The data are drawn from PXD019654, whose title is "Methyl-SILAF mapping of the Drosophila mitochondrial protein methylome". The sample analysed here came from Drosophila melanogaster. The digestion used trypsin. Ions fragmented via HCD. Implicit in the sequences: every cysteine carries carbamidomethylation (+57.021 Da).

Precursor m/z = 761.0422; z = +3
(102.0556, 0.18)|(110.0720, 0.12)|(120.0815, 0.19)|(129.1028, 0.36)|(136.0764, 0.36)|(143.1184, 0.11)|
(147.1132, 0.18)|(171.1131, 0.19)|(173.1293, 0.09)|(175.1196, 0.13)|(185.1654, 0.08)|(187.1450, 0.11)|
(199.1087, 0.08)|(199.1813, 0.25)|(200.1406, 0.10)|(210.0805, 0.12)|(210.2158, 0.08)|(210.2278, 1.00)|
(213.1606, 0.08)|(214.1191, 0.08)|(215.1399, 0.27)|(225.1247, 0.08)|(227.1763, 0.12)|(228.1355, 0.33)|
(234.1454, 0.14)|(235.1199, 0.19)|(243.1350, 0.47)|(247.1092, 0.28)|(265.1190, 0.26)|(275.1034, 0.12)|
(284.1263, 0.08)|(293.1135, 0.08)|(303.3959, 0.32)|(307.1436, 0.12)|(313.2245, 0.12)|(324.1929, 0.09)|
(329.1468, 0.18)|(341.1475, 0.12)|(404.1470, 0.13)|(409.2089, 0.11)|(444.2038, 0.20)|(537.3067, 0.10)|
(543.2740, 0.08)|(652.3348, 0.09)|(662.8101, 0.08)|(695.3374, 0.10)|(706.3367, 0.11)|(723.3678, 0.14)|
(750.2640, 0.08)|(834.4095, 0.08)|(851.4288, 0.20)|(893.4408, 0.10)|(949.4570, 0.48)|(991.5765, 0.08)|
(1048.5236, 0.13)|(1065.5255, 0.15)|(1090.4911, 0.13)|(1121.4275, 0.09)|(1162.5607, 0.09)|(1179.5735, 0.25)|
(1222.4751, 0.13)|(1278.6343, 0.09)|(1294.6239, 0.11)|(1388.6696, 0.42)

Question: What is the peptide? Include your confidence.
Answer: IGGLSSSYQPENVGSVYVHCK [99%]

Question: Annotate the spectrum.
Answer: y8 (949.4570); y12 (1388.6696); Imm-Y (136.0764); y1-H2O (129.1028); b3 (228.1355); y3 (444.2038); b2 (171.1131); Imm-E (102.0556); y1 (147.1132); y9 (1048.5236); Imm-H (110.0720); y2 (307.1436); PEN internal (341.1475); y5 (706.3367); a2 (143.1184); b9 (893.4408); a3 (200.1406); y10 (1162.5607); y4 (543.2740)